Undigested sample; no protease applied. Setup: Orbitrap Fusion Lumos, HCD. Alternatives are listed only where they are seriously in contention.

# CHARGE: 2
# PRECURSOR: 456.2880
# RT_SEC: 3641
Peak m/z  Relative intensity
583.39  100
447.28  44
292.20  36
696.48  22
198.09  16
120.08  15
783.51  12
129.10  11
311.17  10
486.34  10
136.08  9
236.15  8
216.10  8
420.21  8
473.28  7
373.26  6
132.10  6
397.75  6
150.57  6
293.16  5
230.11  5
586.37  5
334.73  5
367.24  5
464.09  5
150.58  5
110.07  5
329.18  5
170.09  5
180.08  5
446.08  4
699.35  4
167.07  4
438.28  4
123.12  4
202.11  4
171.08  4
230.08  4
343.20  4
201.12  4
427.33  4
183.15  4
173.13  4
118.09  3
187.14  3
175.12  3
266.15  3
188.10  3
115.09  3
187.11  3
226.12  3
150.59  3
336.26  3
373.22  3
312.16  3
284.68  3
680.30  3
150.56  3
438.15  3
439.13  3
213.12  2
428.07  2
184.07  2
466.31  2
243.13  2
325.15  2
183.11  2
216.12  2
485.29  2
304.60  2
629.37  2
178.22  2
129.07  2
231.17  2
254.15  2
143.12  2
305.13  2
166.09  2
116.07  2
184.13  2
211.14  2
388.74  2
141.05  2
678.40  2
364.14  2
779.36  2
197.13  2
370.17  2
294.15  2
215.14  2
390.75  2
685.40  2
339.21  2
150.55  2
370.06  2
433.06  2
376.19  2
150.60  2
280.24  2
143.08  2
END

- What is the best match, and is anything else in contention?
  {"QSLPLRVV": "99%"}

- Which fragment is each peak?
  y1 118.09
SL-28 internal 173.13
SL-18 internal 183.11
LP-28 internal 183.15
a2 188.10
b2-18 198.09
SL internal 201.12
LP internal 211.14
b2 216.10
y5^2 292.20
b3-18 311.17
b3-17 312.16
b3 329.18
b6-18^2 339.21
PLR internal 367.24
y3 373.26
b7-18^2 388.74
b7^2 397.75
precursor-18^2 447.28
PLRV internal 466.31
y4 486.34
y5 583.39
b6-17 678.40
y6 696.48
y7 783.51

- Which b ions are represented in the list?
  b2, b3 and b7.

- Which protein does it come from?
  Ubiquitin carboxyl-terminal hydrolase 34 (USP34, Q70CQ2), residues 1207 to 1214.